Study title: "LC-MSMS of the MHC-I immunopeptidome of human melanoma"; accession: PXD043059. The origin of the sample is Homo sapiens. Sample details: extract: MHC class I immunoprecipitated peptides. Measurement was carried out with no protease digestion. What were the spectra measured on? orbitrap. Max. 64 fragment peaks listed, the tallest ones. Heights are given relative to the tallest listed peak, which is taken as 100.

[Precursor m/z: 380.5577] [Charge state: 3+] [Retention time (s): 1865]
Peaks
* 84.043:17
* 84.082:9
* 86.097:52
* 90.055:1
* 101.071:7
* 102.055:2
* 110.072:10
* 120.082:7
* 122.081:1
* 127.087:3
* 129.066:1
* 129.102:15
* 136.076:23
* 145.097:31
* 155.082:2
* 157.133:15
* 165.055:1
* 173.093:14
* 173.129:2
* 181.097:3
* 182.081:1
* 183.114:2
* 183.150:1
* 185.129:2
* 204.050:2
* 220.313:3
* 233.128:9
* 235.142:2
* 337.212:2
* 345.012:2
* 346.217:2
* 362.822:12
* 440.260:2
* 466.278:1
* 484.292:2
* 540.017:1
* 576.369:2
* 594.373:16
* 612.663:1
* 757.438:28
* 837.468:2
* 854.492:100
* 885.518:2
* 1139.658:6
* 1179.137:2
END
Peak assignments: {"84.082": "immonium K-NH3", "86.097": "immonium L/I", "136.076": "immonium Y", "145.097": "a2", "155.082": "b2-H2O", "157.133": "int(AI-CO)", "173.093": "b2", "182.081": "y1", "185.129": "int(AI)", "466.278": "y3", "484.292": "y7++", "594.373": "y4", "757.438": "y5", "837.468": "y6-NH3", "854.492": "y6", "1139.658": "precursor"}
Best match: TAIPYKRKY [99%]
Mods: none
Share of listed intensity explained: 72%
Backbone bonds with an ion: 6 of 8
Protein: CD302 antigen (CD302, Q8IX05)
Protein positions: 155-163
Protein's organism: Homo sapiens
Observed mass: 1138.651 Da
Residues whose order the peaks leave open: T1-A2, R7-K8